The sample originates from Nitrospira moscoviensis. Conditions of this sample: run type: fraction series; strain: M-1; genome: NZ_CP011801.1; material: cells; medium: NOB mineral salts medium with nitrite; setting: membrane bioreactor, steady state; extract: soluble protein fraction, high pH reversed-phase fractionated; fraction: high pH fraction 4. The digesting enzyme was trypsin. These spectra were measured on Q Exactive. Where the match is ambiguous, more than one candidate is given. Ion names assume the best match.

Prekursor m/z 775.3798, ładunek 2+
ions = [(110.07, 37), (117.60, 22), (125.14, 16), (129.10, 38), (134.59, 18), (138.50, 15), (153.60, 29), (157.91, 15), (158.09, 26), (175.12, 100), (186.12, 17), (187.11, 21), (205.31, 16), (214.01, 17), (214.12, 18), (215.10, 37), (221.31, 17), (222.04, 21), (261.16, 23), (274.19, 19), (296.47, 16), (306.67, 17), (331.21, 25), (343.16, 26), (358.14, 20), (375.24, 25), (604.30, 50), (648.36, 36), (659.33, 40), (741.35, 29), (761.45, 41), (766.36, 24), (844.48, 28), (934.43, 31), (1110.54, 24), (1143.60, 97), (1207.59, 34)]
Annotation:
158.09  y1-NH3
175.12  y1
187.11  a2
215.10  b2
274.19  y2
343.16  b3
375.24  y3
604.30  y11 2+
648.36  y6
659.33  y12-H2O 2+
761.45  y7
766.36  p-H2O 2+
844.48  y8-CH4SO
1110.54  y10
1143.60  y11-CH4SO
1207.59  y11
Match: VDQPSDM[+15.9949]LSSVTVR (99%)
PTMs: oxidation on M7
Calculated monoisotopic mass: 1548.7454 Da
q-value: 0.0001
Protein's organism: Nitrospira moscoviensis
Residues whose order the peaks leave open: V1-D2, S5-M7, S9-V11